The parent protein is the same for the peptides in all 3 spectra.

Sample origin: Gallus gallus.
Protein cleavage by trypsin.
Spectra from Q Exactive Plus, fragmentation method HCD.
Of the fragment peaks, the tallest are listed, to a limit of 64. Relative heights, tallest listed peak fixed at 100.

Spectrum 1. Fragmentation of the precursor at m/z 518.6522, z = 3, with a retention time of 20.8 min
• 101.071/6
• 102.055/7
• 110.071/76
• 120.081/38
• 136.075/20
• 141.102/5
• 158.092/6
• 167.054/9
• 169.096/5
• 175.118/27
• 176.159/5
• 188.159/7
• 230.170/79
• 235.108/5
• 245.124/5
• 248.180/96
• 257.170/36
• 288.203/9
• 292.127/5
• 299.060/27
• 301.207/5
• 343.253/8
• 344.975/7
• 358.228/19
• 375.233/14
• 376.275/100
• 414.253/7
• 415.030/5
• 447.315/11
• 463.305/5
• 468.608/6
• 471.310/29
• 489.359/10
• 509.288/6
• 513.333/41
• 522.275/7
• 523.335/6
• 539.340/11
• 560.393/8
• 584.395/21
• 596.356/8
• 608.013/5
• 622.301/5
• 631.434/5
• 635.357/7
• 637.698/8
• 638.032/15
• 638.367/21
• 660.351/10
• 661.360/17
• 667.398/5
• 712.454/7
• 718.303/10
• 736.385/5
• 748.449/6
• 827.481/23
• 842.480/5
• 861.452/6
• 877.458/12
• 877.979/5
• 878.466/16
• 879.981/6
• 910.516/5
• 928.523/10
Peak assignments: 376.28 = y1, 513.33 = y2, 257.17 = y2^2, 358.23 = b1, 471.31 = b2, 584.40 = b3, 712.45 = b4, 827.48 = b5, 928.52 = b6, 910.52 = b6-H2O, 101.07 = Q immonium, 110.07 = H immonium, 230.17 = intact tag
Best hit: [TMT6plex]-QILQDTLHK[TMT6plex] (near certain, 99%)

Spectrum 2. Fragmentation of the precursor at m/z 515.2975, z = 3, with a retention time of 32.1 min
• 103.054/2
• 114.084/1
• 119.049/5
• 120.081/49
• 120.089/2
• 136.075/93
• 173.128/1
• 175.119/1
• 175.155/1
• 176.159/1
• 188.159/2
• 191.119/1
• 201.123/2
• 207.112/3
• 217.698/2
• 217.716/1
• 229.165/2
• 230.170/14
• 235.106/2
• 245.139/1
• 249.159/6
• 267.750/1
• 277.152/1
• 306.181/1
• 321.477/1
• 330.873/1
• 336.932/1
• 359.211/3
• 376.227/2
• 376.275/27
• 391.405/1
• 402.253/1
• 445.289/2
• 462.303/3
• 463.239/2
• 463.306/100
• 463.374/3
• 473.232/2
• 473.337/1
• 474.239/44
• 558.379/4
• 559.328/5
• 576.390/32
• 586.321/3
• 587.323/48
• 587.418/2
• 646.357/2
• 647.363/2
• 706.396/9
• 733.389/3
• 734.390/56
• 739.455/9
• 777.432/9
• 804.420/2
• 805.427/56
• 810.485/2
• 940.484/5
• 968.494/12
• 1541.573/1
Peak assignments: 376.28 = y1, 463.31 = y2, 576.39 = y3, 739.46 = y4, 810.49 = y5, 359.21 = b1, 474.24 = b2, 587.32 = b3, 734.39 = b4, 805.43 = b5, 968.49 = b6, 558.38 = y3-H2O, 559.33 = a3, 706.40 = a4, 777.43 = a5, 173.13 = LS-CO internal, 201.12 = LS internal, 207.11 = AY-CO internal, 235.11 = AY internal, 249.16 = YL-CO internal, 277.15 = YL internal, 120.08 = F immonium, 136.08 = Y immonium, 230.17 = intact tag
Best hit: [TMT6plex]-EDIFAYLSK[TMT6plex] (near certain, 99%)

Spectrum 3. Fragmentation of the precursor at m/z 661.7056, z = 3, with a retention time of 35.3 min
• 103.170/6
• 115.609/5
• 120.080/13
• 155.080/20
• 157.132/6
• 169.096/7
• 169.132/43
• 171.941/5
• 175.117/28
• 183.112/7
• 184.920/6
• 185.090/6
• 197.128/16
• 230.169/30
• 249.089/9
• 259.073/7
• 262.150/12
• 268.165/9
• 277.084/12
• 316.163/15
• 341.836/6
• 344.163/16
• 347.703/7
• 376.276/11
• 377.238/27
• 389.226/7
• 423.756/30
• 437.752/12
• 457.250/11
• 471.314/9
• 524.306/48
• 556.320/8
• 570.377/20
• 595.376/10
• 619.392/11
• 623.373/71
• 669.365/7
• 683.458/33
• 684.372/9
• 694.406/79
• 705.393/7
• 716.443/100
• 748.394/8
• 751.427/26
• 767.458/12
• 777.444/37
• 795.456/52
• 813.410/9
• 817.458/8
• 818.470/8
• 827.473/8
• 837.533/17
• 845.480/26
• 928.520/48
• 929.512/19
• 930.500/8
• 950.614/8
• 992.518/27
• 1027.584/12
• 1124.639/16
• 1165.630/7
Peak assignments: 175.12 = y1, 619.39 = y5, 716.44 = y6, 845.48 = y7, 992.52 = y8, 377.24 = b1, 524.31 = b2, 623.37 = b3, 694.41 = b4, 795.46 = b5, 827.47 = y7-H2O, 928.52 = y8-CH4SO, 1027.58 = y9-CH4SO, 1124.64 = y10-CH4SO, 777.44 = b5-H2O, 595.38 = a3, 767.46 = a5, 169.10 = PA internal, 169.13 = PV-CO internal, 197.13 = PV internal, 249.09 = M[Oxidation]E-CO internal, 259.07 = M[Oxidation]E-H2O internal, 277.08 = M[Oxidation]E internal, 316.16 = PAF internal, 344.16 = PVM[Oxidation] internal, 120.08 = F immonium, 230.17 = intact tag
Best hit: [TMT6plex]-FFVATPVM[Oxidation]EPAFIIR (near certain, 99%)

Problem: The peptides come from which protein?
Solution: Myosin IXB (MYO9B, A0A8V1AFP8).